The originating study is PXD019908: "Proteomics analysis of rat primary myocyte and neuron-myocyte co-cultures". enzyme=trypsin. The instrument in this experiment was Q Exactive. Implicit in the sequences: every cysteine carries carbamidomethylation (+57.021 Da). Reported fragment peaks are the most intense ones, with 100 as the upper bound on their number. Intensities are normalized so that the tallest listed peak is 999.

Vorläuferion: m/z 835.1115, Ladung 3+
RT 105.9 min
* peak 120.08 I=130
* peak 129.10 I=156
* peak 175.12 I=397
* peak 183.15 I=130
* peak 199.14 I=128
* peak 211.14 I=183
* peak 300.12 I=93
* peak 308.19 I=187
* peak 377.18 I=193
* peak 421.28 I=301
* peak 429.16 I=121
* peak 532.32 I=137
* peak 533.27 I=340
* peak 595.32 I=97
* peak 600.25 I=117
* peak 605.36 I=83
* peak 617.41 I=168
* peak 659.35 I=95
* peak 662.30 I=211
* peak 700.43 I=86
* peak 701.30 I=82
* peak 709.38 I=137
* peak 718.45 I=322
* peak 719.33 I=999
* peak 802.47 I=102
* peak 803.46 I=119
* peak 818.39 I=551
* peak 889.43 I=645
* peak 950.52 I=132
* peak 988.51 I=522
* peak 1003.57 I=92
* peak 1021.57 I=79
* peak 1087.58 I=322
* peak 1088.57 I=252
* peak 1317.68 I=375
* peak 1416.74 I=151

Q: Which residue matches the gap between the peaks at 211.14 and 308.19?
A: The step is 97.05; proline (P) has residue mass 97.05 and matches it.

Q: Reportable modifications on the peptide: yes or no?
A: Nope.

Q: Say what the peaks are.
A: 175.12: y1 +R; 377.18: y3 +SD; 533.27: y5 +GV; 662.30: y6 +E; 719.33: y7 +G; 818.39: y8 +V; 889.43: y9 +A; 988.51: y10 +V; 1087.58: y11 +V; 211.14: b2 +LP; 308.19: b3 +P; 421.28: b4 +L; 617.41: b6 +PV; 718.45: b7 +T; 1003.57: b10 +PGM; 1317.68: b14; 1416.74: b15 +V; 700.43: b7-H2O; 183.15: a2; 199.14: internal VV; 605.36: internal PPLPVT

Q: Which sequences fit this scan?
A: LPPLPVTPGMEGAGVVVAVGEGVSDR
How sure: high, 98%

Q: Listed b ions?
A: b2, b3, b4, b6, b7, b10, b14 and b15.

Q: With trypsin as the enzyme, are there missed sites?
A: No missed cleavages.

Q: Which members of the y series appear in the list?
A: y1, y3, y5, y6, y7, y8, y9, y10 and y11.

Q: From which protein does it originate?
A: Synaptic vesicle membrane protein VAT-1 homolog (Vat1, Q3MIE4), residues 114 to 139.